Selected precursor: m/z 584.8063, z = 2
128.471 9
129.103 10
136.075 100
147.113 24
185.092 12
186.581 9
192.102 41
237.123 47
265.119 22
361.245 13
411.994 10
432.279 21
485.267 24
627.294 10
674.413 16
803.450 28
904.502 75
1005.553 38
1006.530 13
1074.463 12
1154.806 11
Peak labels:
y1 +K: 147.11
y3 +TI: 361.25
y4 +A: 432.28
y6 +EI: 674.41
y7 +E: 803.45
y8 +T: 904.50
y9 +T: 1005.55
b2 +YT: 265.12
y1-18: 129.10
a2: 237.12
immonium Y: 136.08
Best candidate: YTTEEIATIK
ID confidence: very high
Modified residues: none
Chemical formula: C52H85N11O19
Precursor mass error: -3.7 ppm
Backbone bonds with an ion: 7 of 9
Taxon: Eubacterium maltosivorans
Measured neutral mass: 1167.598 Da

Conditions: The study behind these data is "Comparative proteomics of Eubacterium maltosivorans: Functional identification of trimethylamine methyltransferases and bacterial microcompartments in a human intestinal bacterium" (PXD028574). Taxonomy: Eubacterium maltosivorans. Digestion enzyme: trypsin. Instrument used: Orbitrap Exploris 480. Fragmentation used: HCD.